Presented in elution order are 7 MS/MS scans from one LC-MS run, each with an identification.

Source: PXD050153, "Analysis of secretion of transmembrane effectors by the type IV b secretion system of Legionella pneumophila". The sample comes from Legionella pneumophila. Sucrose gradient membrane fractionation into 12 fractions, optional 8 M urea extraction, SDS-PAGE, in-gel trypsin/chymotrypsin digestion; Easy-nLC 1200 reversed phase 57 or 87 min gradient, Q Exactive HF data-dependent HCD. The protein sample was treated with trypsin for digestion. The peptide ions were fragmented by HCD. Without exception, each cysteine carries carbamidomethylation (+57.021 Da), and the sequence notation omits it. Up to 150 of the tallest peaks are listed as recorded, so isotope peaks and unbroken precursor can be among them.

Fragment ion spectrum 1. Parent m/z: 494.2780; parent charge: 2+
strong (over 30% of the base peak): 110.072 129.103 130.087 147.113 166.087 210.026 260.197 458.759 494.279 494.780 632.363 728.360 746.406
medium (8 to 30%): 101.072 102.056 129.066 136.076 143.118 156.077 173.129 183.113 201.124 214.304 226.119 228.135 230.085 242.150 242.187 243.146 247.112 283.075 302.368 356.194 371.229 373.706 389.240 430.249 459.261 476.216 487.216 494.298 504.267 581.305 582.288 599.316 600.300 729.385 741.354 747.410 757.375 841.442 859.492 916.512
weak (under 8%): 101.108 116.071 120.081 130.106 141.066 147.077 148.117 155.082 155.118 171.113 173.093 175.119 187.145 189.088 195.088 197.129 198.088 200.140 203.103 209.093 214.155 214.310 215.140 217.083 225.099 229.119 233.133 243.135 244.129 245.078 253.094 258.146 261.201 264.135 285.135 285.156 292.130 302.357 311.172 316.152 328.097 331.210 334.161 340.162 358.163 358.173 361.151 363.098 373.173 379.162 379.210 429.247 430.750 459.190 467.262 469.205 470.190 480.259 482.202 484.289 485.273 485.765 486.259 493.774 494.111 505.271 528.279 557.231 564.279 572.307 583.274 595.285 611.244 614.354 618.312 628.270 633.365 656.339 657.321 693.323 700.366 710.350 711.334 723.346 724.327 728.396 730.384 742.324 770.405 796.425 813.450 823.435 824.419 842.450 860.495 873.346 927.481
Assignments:
147.113	y1 +K
260.197	y2 +L
389.240	y3 +E
504.267	y4 +D
632.363	y5 +K
746.406	y6 +N
373.706	y6^2
859.492	y7 +I
430.249	y7^2
916.512	y8 +G
458.759	y8^2
129.066	b2 +AG
242.150	b3 +I
356.194	b4 +N
484.289	b5 +K
599.316	b6 +D
728.360	b7 +E
841.442	b8 +L
129.103	y1-H2O
130.087	y1-NH3
242.187	y2-H2O
371.229	y3-H2O
486.259	y4-H2O
614.354	y5-H2O
728.396	y6-H2O
729.385	y6-NH3
467.262	b5-NH3
581.305	b6-H2O
582.288	b6-NH3
710.350	b7-H2O
711.334	b7-NH3
823.435	b8-H2O
824.419	b8-NH3
101.072	a2
214.155	a3
700.366	a7
813.450	a8
485.273	precursor-H2O^2
485.765	precursor-NH3^2
494.279	precursor^2
143.118	int GI-CO
171.113	int GI
200.140	int IN-CO
215.140	int EL-CO
217.083	int DE-CO
228.135	int IN
243.135	int EL
243.146	int NK
244.129	int KD
245.078	int DE
285.156	int GIN
358.163	int DEL
358.173	int NKD
373.173	int KDE
487.216	int NKDE
101.108	immonium K
102.056	immonium E
130.106	y1-H2O+i
148.117	y1+i
261.201	y2+i
430.750	y7^2+i
459.261	y8^2+i
494.780	precursor^2+i
505.271	y4+i
633.365	y5+i
730.384	y6-NH3+i
747.410	y6+i
842.450	b8+i
860.495	y7+i
Leading candidate: AGINKDELK (confidence 99%)
Precursor mass error: +1.8 ppm; Cleavages seen: 8 of 8

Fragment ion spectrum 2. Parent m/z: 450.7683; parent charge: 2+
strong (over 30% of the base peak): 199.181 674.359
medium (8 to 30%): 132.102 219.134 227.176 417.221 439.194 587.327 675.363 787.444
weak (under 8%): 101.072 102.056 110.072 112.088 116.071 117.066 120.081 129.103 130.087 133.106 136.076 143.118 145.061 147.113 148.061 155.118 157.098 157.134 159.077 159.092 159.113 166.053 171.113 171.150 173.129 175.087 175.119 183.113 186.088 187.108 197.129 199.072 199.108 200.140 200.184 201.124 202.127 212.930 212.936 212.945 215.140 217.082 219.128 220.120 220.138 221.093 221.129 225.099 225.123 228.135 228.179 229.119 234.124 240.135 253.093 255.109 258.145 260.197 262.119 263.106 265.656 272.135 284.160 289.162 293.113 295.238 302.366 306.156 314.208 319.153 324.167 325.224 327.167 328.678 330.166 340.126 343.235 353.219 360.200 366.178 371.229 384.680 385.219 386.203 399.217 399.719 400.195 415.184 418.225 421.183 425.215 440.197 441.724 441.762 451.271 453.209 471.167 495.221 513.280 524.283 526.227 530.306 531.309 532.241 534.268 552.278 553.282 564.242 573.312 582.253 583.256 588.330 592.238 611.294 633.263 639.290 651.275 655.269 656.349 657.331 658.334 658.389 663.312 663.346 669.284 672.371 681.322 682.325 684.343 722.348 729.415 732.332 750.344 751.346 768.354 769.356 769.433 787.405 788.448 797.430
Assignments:
175.119	y1 +R
289.162	y2 +N
360.200	y3 +A
417.221	y4 +G
530.306	y5 +L
265.656	y5^2
587.327	y6 +G
674.359	y7 +S
787.444	y8 +L
227.176	b2 +LL
314.208	b3 +S
371.229	b4 +G
272.135	y2-NH3
400.195	y4-NH3
513.280	y5-NH3
656.349	y7-H2O
657.331	y7-NH3
328.678	y7-H2O^2
769.433	y8-H2O
385.219	y8-H2O^2
353.219	b4-H2O
199.181	a2
343.235	a4
441.762	precursor-H2O^2
117.066	int SG-CO
143.118	int GL-CO
145.061	int SG
171.113	int GL
173.129	int LS-CO
183.113	int LS-H2O
186.088	int AN
201.124	int LS
228.135	int GLG
240.135	int LSG-H2O
258.145	int LSG
112.088	immonium R-NH3
200.184	a2+i
202.127	int LS+i
228.179	b2+i
418.225	y4+i
531.309	y5+i
588.330	y6+i
658.334	y7-NH3+i
675.363	y7+i
788.448	y8+i
Leading candidate: LLSGLGANR (confidence 99%)
Precursor mass error: +3.5 ppm; Cleavages seen: 8 of 8

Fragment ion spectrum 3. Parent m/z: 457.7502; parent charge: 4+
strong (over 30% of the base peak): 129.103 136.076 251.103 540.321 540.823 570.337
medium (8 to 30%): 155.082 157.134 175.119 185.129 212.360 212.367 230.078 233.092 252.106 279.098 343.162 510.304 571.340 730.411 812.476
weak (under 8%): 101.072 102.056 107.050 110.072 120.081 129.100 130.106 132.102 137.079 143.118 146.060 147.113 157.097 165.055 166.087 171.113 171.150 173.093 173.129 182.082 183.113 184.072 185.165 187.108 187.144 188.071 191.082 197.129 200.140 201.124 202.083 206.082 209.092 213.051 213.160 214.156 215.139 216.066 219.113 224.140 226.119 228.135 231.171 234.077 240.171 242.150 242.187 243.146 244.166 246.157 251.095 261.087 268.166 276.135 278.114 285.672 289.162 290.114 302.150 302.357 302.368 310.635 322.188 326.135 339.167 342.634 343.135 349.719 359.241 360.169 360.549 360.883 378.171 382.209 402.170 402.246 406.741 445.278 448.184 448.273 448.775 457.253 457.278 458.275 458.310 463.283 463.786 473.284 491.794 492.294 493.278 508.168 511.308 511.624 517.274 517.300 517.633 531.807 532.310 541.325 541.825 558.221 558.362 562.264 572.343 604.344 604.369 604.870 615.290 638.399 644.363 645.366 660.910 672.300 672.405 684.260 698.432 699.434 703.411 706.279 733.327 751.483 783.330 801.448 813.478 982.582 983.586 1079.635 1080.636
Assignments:
175.119	y1 +R
246.157	y2 +A
359.241	y3 +I
473.284	y4 +N
570.337	y5 +P
285.672	y5^2
698.432	y6 +K
349.719	y6^2
812.476	y7 +N
406.741	y7^2
463.283	y8^2 +I
982.582	y9 +G
491.794	y9^2
1079.635	y10 +P
540.321	y10^2
360.549	y10^3
604.369	y11^2 +K
660.910	y12^2 +L
517.300	y14^3 +ND
279.098	b2 +DY
508.168	b4 +ND
531.807	y10-NH3^2
261.087	b2-H2O
251.103	a2
143.118	int GI-CO
155.082	int PG
157.134	int IA-CO
171.113	int GI
185.129	int IA
200.140	int IN-CO
202.083	int ND-CO
228.135	int IN
230.078	int ND
242.187	int LK
243.146	int NK
268.166	int PGI
278.114	int YN
343.162	int NDL
382.209	int PGIN
510.304	int PGINK
136.076	immonium Y
137.079	immonium Y+i
252.106	a2+i
360.883	y10^3+i
463.786	y8^2+i
492.294	y9^2+i
511.308	int PGINK+i
517.633	y14^3+i
532.310	y10-NH3^2+i
540.823	y10^2+i
541.325	y10^2+2i
541.825	y10^2+3i
571.340	y5+i
572.343	y5+2i
604.870	y11^2+i
699.434	y6+i
813.478	y7+i
983.586	y9+i
1080.636	y10+i
Leading candidate: DYNDLKPGINKPNIAR (confidence 99%)
Precursor mass error: +4.3 ppm; Cleavages seen: 13 of 15

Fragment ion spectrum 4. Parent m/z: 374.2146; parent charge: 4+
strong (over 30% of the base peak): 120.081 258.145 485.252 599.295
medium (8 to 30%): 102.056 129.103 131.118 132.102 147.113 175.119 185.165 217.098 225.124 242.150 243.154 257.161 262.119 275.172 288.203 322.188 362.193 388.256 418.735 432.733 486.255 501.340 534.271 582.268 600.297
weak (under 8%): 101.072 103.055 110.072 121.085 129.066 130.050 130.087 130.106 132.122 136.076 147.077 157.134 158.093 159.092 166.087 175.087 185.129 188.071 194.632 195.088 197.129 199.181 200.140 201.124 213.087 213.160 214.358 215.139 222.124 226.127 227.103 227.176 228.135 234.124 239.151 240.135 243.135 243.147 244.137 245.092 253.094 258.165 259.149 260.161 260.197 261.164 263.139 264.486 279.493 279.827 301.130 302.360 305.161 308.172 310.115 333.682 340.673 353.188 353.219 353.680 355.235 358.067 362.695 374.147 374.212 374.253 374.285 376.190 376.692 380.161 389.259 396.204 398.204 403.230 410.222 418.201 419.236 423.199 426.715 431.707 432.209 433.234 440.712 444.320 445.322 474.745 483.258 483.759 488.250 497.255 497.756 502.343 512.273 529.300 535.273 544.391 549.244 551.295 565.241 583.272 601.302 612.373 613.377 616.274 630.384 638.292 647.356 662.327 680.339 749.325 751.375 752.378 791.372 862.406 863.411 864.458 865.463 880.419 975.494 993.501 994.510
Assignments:
147.113	y1 +K
275.172	y2 +Q
388.256	y3 +L
194.632	y3^2
501.340	y4 +L
630.384	y5 +E
308.172	b3 +IGH
423.199	b4 +D
551.295	b5 +K
680.339	b6 +E
340.673	b6^2
751.375	b7 +A
376.190	b7^2
864.458	b8 +L
432.733	b8^2
993.501	b9 +E
497.255	b9^2
129.103	y1-H2O
130.087	y1-NH3
257.161	y2-H2O
258.145	y2-NH3
612.373	y5-H2O
534.271	b5-NH3
662.327	b6-H2O
975.494	b9-H2O
488.250	b9-H2O^2
374.212	precursor^4
310.115	int GHD
355.235	int LLQ
101.072	immonium Q
102.056	immonium E
110.072	immonium H
130.106	y1-H2O+i
258.165	y2-H2O+i
259.149	y2-NH3+i
376.692	b7^2+i
389.259	y3+i
433.234	b8^2+i
497.756	b9^2+i
502.343	y4+i
535.273	b5-NH3+i
613.377	y5-H2O+i
752.378	b7+i
865.463	b8+i
994.510	b9+i
Leading candidate: IGHDKEALELLQK (confidence 99%)
Precursor mass error: +2.9 ppm; Cleavages seen: 10 of 12

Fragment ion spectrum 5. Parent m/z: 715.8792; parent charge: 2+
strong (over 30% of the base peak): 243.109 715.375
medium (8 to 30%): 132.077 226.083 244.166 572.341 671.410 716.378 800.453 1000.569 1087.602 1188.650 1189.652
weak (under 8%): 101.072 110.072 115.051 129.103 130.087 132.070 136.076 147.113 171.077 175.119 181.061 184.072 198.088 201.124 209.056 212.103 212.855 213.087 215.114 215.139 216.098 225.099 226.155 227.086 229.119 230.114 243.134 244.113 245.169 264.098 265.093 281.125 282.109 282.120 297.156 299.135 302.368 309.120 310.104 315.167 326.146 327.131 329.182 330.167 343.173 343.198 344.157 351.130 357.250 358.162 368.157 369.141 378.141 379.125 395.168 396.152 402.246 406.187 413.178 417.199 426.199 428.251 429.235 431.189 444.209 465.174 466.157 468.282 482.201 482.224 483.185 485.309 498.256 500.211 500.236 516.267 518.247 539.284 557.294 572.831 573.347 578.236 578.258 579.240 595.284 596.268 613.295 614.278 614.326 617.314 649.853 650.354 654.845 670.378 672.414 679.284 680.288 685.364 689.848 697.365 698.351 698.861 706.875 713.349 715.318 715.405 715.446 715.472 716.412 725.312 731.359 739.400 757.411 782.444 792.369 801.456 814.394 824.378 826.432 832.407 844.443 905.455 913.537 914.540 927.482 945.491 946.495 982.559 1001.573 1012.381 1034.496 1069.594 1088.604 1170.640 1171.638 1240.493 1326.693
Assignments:
147.113	y1 +K
244.166	y2 +P
357.250	y3 +L
485.309	y4 +Q
572.341	y5 +S
671.410	y6 +V
800.453	y7 +E
913.537	y8 +L
1000.569	y9 +S
1087.602	y10 +S
1188.650	y11 +T
243.109	b2 +NQ
344.157	b3 +T
431.189	b4 +S
129.103	y1-H2O
130.087	y1-NH3
226.155	y2-H2O
468.282	y4-NH3
782.444	y7-H2O
982.559	y9-H2O
1069.594	y10-H2O
1170.640	y11-H2O
649.853	y12-H2O^2
225.099	b2-H2O
226.083	b2-NH3
326.146	b3-H2O
327.131	b3-NH3
413.178	b4-H2O
500.211	b5-H2O
613.295	b6-H2O
614.278	b6-NH3
215.114	a2
706.875	precursor-H2O^2
198.088	int SQ-H2O
201.124	int SL
212.103	int QT-H2O
215.139	int LE-CO
216.098	int SQ
229.119	int EV
230.114	int QT
243.134	int LE
297.156	int VSQ-H2O
315.167	int VSQ
329.182	int SQL
330.167	int SLE
417.199	int SSLE
428.251	int VSQL
429.235	int SLEV
444.209	int EVSQ
101.072	immonium Q
227.086	b2-NH3+i
244.113	b2+i
245.169	y2+i
573.347	y5+i
650.354	y12-H2O^2+i
672.414	y6+i
801.456	y7+i
914.540	y8+i
1001.573	y9+i
1088.604	y10+i
1171.638	y11-H2O+i
1189.652	y11+i
Leading candidate: NQTSSLEVSQLPK (confidence 99%)
Precursor mass error: +1.8 ppm; Cleavages seen: 11 of 12

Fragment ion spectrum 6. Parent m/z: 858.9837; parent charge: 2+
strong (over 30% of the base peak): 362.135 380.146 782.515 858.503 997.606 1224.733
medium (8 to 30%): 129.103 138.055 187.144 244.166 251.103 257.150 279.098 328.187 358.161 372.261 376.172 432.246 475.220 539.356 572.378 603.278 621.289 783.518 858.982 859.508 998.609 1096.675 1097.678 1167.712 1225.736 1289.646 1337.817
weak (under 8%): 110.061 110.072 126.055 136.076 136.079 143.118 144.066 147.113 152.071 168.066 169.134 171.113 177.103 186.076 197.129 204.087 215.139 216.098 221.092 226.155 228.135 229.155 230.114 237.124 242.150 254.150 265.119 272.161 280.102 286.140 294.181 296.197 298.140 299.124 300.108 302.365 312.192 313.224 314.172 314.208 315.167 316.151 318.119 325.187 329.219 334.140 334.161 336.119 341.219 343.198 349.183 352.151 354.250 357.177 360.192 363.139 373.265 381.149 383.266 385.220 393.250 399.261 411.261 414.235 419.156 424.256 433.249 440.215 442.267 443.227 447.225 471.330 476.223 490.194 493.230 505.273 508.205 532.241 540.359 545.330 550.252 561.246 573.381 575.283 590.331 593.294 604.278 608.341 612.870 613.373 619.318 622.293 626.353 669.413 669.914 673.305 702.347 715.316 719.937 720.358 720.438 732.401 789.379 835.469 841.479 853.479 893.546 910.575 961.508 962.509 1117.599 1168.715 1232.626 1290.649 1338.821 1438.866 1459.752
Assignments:
147.113	y1 +K
244.166	y2 +P
372.261	y3 +K
471.330	y4 +V
572.378	y5 +T
782.515	y7 +PI
910.575	y8 +Q
997.606	y9 +S
1096.675	y10 +V
1167.712	y11 +A
1224.733	y12 +G
612.870	y12^2
1337.817	y13 +I
669.413	y13^2
1438.866	y14 +T
719.937	y14^2
279.098	b2 +DY
380.146	b3 +T
493.230	b4 +I
550.252	b5 +G
621.289	b6 +A
720.358	b7 +V
129.103	y1-H2O
226.155	y2-H2O
354.250	y3-H2O
893.546	y8-NH3
362.135	b3-H2O
475.220	b4-H2O
532.241	b5-H2O
603.278	b6-H2O
702.347	b7-H2O
789.379	b8-H2O
251.103	a2
352.151	a3
593.294	a6
858.982	precursor^2
143.118	int IG-CO
171.113	int IG
187.144	int TI-CO
197.129	int TI-H2O
215.139	int TI
216.098	int SQ
228.135	int GAV
237.124	int YT-CO
242.150	int IGA
254.150	int TIG-H2O
265.119	int YT
272.161	int TIG
294.181	int PIT-H2O
296.197	int ITV-H2O
312.192	int PIT
314.208	int ITV
315.167	int VSQ
329.219	int TVK
341.219	int IGAV
343.198	int TIGA
411.261	int PITV
539.356	int PITVK
136.076	immonium Y
280.102	b2+i
363.139	b3-H2O+i
373.265	y3+i
381.149	b3+i
476.223	b4-H2O+i
540.359	int PITVK+i
573.381	y5+i
604.278	b6-H2O+i
613.373	y12^2+i
622.293	b6+i
669.914	y13^2+i
720.438	y14^2+i
783.518	y7+i
998.609	y9+i
1097.678	y10+i
1168.715	y11+i
1225.736	y12+i
1338.821	y13+i
Leading candidate: DYTIGAVSQPITVKPK (confidence 99%)
Precursor mass error: +4.1 ppm; Cleavages seen: 13 of 15

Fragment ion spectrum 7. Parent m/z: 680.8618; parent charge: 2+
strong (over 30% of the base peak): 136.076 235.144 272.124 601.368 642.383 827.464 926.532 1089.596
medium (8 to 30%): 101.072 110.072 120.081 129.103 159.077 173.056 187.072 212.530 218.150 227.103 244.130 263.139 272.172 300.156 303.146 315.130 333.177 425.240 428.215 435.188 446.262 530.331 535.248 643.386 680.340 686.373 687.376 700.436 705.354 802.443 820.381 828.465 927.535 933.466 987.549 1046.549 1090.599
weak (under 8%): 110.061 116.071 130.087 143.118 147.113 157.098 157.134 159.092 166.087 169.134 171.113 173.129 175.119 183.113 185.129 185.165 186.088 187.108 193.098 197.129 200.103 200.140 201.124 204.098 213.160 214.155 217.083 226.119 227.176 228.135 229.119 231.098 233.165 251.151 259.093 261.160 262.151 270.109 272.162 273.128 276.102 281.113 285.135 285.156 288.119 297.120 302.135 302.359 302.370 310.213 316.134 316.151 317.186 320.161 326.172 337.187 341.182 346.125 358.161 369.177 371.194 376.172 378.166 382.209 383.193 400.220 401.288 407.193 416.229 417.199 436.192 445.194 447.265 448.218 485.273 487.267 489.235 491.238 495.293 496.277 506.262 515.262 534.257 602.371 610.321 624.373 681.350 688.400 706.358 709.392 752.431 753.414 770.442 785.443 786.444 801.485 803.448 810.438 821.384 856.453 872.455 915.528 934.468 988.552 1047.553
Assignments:
147.113	y1 +K
218.150	y2 +A
333.177	y3 +D
446.262	y4 +L
642.383	y6 +PV
770.442	y7 +Q
827.464	y8 +G
926.532	y9 +V
1089.596	y10 +Y
173.056	b2 +DG
272.124	b3 +V
435.188	b4 +Y
534.257	b5 +V
129.103	y1-H2O
130.087	y1-NH3
200.140	y2-H2O
201.124	y2-NH3
316.151	y3-NH3
624.373	y6-H2O
752.431	y7-H2O
753.414	y7-NH3
810.438	y8-NH3
244.130	a3
407.193	a4
506.262	a5
157.098	int GV
159.077	int DA-CO
169.134	int PV-CO
185.165	int VL-CO
186.088	int GQ
187.072	int DA
197.129	int PV
213.160	int VL
226.119	int QP
229.119	int LD
235.144	int VY-CO
263.139	int VY
285.156	int VGQ
300.156	int LDA
310.213	int PVL
320.161	int GVY
382.209	int VGQP
425.240	int PVLD
448.218	int YVGQ
496.277	int PVLDA
101.072	immonium Q
136.076	immonium Y
273.128	b3+i
436.192	b4+i
447.265	y4+i
643.386	y6+i
828.465	y8+i
927.535	y9+i
1090.599	y10+i
Leading candidate: DGVYVGQPVLDAK (confidence 99%)
Precursor mass error: +4.1 ppm; Cleavages seen: 10 of 12